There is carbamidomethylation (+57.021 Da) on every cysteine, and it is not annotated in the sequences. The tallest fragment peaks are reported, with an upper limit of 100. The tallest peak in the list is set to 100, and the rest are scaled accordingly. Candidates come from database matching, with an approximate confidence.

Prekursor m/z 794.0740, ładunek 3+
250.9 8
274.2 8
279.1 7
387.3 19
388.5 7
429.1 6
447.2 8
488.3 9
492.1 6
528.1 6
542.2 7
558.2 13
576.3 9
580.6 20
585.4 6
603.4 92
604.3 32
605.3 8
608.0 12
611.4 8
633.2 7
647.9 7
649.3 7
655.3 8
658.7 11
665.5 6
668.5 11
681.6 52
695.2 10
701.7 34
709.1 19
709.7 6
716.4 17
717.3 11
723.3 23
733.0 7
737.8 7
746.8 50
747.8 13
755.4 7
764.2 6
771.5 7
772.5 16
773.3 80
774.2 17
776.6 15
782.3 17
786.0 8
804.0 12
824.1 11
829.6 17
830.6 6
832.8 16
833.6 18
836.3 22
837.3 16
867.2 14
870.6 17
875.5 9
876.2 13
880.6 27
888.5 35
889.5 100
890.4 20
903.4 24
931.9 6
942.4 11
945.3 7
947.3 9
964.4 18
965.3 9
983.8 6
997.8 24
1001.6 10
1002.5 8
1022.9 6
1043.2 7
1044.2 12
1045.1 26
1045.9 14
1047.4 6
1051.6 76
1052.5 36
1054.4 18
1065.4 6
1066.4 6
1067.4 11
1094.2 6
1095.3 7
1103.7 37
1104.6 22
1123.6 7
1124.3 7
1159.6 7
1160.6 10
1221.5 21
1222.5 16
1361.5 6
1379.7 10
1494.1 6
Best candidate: DYPAEFIQTGVSAIDGLN[Deamidated]TLVR (prob. 0.98)
Modifications: deamidation on N18 | Explained intensity: 64% | Bonds covered: 16 of 21 | Measured neutral mass: 2379.200 Da
Peaks accounted for:
274.2	y2
387.3	y3
488.3	y4
603.4	y5
716.4	y6
888.5	y8
1001.6	y9
1159.6	y11
580.6	y11(2+)
658.7	y13(2+)
709.1	y14(2+)
829.6	y16(2+)
903.4	y17(2+)
1051.6	y20(2+)
279.1	b2
447.2	b4
576.3	b5
723.3	b6
836.3	b7
964.4	b8
1065.4	b9
1221.5	b11
611.4	b11(2+)
1379.7	b13
746.8	b14(2+)
832.8	b16(2+)
889.5	b17(2+)
997.8	b19(2+)
1103.7	b21(2+)
585.4	y5-18
755.4	y7-18
649.3	y13-18(2+)
429.1	b4-18
558.2	b5-18
1047.4	b9-18
681.6	b13-18(2+)
737.8	b14-18(2+)
824.1	b16-18(2+)
880.6	b17-18(2+)
1045.1	b20-18(2+)
773.3	y7 or y15(2+)
947.3	b8-17 or b18(2+)
604.3	y5 13C
965.3	b8 13C
1002.5	y9 13C
1222.5	b11 13C

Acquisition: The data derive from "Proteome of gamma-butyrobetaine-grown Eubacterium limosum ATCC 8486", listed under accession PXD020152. Source organism: Eubacterium limosum. The sample: strain: ATCC 8486; genome: CP019962.1; material: cells; treatment: gamma-butyrobetaine as growth substrate; dose: 50 mM; medium: defined anaerobic low salt medium. The digesting enzyme was trypsin. The mass spectrometer was Orbitrap Fusion. Fragments were measured at unit resolution, so match them within 0.5 m/z.